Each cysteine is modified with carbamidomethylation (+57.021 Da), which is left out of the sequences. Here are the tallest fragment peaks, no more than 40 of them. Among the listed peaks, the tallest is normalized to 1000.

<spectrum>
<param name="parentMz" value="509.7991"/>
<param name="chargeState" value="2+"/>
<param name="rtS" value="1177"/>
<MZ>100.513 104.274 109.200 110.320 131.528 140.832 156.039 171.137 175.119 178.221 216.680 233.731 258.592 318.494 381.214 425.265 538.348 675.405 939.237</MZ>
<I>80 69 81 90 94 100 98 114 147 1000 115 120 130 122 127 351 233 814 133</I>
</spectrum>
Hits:
* TK[+114.0429]HLHLR | 99%
Monoisotopic mass: 1017.5832 Da
Mass error: +0.4 ppm
Explained intensity: 38%
Bond coverage: 4 of 6
From protein: Leukotriene A-4 hydrolase (LTA4H, P09960)
Location: 19-25
Organism: Homo sapiens
Neutral mass: 1017.584 Da
Order not fixed by the main ion series: T1-K2, H5-L6
Peak assignments: 175.12: y1; 425.27: y3; 538.35: y4; 675.41: y5

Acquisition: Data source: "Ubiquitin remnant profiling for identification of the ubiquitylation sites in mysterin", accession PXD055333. Sample species: Homo sapiens. Sample details: strain: HEK293T; material: cells; genotype: mysterin RING finger and ATPase mutant (H4014N/K2426A/K2775A) overexpression; extract: K-ε-GG ubiquitin remnant peptide enrichment. The digestion used trypsin. Fragmentation was carried out by HCD, with Orbitrap Fusion Lumos as the instrument.